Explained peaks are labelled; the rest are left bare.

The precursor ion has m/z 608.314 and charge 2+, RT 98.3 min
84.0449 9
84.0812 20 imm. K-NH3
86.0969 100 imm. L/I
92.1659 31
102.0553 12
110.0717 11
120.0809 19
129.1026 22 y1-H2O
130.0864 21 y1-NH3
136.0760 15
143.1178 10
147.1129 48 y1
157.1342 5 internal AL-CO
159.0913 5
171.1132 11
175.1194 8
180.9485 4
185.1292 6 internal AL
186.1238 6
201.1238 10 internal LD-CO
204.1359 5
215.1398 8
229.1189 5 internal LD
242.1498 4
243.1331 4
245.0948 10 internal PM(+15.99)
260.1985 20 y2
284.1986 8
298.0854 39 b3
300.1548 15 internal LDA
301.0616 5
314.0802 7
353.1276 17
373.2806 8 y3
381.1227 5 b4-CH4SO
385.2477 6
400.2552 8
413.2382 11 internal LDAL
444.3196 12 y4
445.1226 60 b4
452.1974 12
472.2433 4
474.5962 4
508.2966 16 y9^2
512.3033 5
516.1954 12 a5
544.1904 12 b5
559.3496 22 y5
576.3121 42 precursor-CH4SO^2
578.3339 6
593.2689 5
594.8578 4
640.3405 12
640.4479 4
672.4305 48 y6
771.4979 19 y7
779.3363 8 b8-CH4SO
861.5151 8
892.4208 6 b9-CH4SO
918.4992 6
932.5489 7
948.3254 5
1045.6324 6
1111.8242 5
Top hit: C(+39.99)GPM(+15.99)VLDALIK
Conf.: more likely than not, 70%
Precursor neutral mass: 1214.613 Da

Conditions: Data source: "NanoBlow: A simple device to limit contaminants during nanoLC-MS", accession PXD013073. Derived from Mus musculus. Conditions of this sample: material: brain tryptic digest; dose: 100 ng peptide injected. The peptides result from digestion with trypsin. Note that the data were acquired on Q Exactive with HCD fragmentation.